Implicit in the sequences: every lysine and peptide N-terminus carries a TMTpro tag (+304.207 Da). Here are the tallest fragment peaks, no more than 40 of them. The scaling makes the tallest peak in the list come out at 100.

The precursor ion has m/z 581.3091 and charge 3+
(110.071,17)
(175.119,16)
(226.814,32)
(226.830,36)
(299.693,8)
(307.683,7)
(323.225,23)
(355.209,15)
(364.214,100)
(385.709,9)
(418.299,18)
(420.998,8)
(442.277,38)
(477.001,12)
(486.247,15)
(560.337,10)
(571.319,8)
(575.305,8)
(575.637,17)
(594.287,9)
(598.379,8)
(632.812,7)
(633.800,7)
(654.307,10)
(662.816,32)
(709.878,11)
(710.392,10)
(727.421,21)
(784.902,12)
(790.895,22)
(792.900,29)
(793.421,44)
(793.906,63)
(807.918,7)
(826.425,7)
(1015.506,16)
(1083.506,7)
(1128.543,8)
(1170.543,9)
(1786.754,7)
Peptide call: IHSEEDERPIGR
Assignment confidence: 99%
Calculated monoisotopic mass: 1740.9080 Da; Precursor mass error: -1.4 ppm; Explained intensity: 50%; Backbone bonds with an ion: 7 of 11; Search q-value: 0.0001; Measured neutral mass: 1740.905 Da
Annotation:
- Imm-H, 110.071
- y1, 175.119
- y5++, 299.693
- y6-H2O++, 355.209
- y6++, 364.214
- b1, 418.299
- y4, 442.277
- y8++, 486.247
- precursor-H2O+++, 575.305
- precursor-NH3+++, 575.637
- y10++, 594.287
- y5, 598.379
- y11-NH3++, 654.307
- y11++, 662.816
- y6-NH3, 710.392
- y6, 727.421
- b6, 1015.506
- y9-NH3, 1083.506
- y10-NH3, 1170.543

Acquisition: The digest was prepared with trypsin. Spectra were acquired on Orbitrap Fusion Lumos.